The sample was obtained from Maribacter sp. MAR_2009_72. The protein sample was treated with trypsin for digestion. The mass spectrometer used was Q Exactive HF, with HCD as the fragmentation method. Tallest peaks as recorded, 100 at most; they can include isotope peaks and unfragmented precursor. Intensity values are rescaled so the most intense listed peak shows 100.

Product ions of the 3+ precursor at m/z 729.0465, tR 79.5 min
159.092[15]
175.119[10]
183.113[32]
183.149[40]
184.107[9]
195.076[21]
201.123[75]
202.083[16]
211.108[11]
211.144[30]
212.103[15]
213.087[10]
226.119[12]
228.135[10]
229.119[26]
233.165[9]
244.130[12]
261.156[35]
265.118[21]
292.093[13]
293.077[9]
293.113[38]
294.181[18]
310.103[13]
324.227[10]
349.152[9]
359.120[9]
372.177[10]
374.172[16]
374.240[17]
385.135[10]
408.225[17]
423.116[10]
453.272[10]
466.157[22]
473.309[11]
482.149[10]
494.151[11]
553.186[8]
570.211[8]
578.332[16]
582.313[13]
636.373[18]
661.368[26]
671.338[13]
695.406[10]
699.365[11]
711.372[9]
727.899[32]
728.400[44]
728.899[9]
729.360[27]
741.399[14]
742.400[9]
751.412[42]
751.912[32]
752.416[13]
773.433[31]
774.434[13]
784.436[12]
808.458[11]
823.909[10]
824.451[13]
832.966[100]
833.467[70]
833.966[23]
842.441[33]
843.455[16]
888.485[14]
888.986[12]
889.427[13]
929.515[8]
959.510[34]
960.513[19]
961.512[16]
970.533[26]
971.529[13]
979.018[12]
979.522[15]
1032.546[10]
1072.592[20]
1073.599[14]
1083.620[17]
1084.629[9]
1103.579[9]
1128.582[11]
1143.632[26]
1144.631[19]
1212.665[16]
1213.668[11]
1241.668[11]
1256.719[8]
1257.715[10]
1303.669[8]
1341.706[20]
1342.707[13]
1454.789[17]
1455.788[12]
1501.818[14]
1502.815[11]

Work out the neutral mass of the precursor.
2184.118 Da, calculated as (m/z − 1.00728) × 3.

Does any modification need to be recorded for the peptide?
No modifications to list.

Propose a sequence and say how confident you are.
1. EVYEPILEELKTYGINFK, probability 0.90

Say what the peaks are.
a2 = 201.12 | b2-H2O = 211.11 | b2 = 229.12 | y4++ = 261.16 | y2 = 294.18 | internal PIL = 324.23 | internal LEE = 372.18 | b3-H2O = 374.17 | y3 = 408.23 | internal EPIL = 453.27 | y5 = 578.33 | internal PILEE = 582.31 | y6 = 741.40 | y6 isotope = 742.40 | y13++ = 784.44 | b14-H2O++ = 823.91 | y14-NH3++ = 824.45 | y14++ = 832.97 | y14++ isotope = 833.47 | y14++ 2nd isotope = 833.97 | y7 = 842.44 | y15-H2O++ = 888.49 | y15-H2O++ isotope = 888.99 | y8 = 970.53 | y8 isotope = 971.53 | y16++ = 979.02 | y16++ isotope = 979.52 | y9 = 1083.62 | y9 isotope = 1084.63 | y10 = 1212.67 | y10 isotope = 1213.67 | y11 = 1341.71 | y11 isotope = 1342.71 | y12 = 1454.79 | y12 isotope = 1455.79

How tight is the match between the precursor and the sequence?
Calculation gives m/z 729.0524, hence an error of -8.1 ppm.

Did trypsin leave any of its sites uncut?
1: after K11.

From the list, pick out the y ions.
y2, y3, y4, y5, y6, y7, y8, y9, y10, y11, y12, y13, y14 and y16.